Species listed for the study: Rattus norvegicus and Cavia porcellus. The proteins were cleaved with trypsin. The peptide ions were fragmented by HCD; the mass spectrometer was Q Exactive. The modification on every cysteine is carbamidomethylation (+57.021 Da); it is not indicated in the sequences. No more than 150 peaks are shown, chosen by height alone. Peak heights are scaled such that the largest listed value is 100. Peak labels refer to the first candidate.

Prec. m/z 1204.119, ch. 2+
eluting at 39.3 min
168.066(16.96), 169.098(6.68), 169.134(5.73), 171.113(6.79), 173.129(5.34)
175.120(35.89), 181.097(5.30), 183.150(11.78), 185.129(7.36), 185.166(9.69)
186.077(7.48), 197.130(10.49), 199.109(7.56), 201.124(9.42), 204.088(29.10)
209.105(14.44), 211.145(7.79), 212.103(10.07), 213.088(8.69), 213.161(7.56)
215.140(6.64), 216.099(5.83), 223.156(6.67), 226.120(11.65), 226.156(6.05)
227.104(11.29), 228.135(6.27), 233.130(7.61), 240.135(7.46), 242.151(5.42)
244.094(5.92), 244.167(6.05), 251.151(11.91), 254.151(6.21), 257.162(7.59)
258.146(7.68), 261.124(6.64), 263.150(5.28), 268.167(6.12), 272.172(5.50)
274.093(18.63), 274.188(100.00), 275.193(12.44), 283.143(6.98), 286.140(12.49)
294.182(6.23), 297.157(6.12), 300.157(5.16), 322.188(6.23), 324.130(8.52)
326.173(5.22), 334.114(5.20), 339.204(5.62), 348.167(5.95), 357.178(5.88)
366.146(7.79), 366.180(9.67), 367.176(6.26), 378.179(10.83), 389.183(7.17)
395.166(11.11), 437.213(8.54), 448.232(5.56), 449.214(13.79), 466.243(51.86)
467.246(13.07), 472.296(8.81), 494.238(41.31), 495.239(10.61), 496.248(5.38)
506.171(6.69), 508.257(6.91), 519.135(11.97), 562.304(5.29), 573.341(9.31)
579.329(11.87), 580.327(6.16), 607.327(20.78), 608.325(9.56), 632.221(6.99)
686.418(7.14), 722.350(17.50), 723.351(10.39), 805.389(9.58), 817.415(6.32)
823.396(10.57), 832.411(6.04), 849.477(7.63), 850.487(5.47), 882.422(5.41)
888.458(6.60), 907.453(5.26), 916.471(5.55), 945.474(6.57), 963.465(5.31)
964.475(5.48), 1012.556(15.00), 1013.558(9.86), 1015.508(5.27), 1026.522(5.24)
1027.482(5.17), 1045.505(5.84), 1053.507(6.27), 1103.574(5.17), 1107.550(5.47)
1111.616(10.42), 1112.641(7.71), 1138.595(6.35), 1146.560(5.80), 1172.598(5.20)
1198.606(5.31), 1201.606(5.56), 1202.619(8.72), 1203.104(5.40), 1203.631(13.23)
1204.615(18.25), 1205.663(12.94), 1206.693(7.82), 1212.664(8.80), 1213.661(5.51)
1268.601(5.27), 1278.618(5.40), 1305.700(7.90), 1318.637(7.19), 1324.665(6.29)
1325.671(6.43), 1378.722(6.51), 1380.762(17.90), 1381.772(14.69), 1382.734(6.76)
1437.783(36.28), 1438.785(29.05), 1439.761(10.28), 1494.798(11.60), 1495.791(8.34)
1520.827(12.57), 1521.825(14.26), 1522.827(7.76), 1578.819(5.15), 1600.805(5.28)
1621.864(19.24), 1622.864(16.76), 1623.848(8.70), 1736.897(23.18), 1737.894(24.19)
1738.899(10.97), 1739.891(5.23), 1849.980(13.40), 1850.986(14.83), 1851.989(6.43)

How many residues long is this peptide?
22 residues in total.

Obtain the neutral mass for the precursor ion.
2406.223 Da. Working: subtract the proton mass 1.00728 from the m/z, then multiply by 2.

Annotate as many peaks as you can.
y1 +R (175.120) | y2 +V (274.188) | y5 +ALD (573.341) | y6 +L (686.418) | y7 +Y (849.477) | y8 +Y (1012.556) | y9 +V (1111.616) | y10 +T (1212.664) | y12 +PA (1380.762) | y13 +G (1437.783) | b2 +VA (171.113) | b3 +D (286.140) | b4 +A (357.178) | b5 +H (494.238) | b6 +L (607.327) | b7 +D (722.350) | b8 +T (823.396) | y2-NH3 (257.162) | y14-CH4SO (1520.827) | y15-CH4SO (1621.864) | y16-CH4SO (1736.897) | y17-CH4SO (1849.980) | b8-H2O (805.389) | a3 (258.146) | a5 (466.243) | a6 (579.329) | int GPA (226.120) | int ALD (300.157) | int AHL (322.188) | int DAH (324.130) | int HLD (366.180) | int ADAH (395.166) | int DAHL (437.213) | y2 iso1 (275.193) | a5 iso1 (467.246) | b5 iso1 (495.239) | a6 iso1 (580.327) | b6 iso1 (608.325) | b7 iso1 (723.351) | y7 iso1 (850.487) | y8 iso1 (1013.558) | y10 iso1 (1213.661) | y12 iso1 (1381.772) | y13 iso1 (1438.785) | y14-CH4SO iso1 (1521.825) | y14-CH4SO iso2 (1522.827) | y15-CH4SO iso1 (1622.864) | y16-CH4SO iso1 (1737.894) | y16-CH4SO iso2 (1738.899) | y16-CH4SO iso3 (1739.891) | y17-CH4SO iso1 (1850.986) | y17-CH4SO iso2 (1851.989)

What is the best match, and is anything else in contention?
VADAHLDTM[Oxidation]GPATVYYLALDVR [0.99]

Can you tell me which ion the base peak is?
What appears at m/z 274.188 is y2, namely the last 2 residues (VR), charge 1+.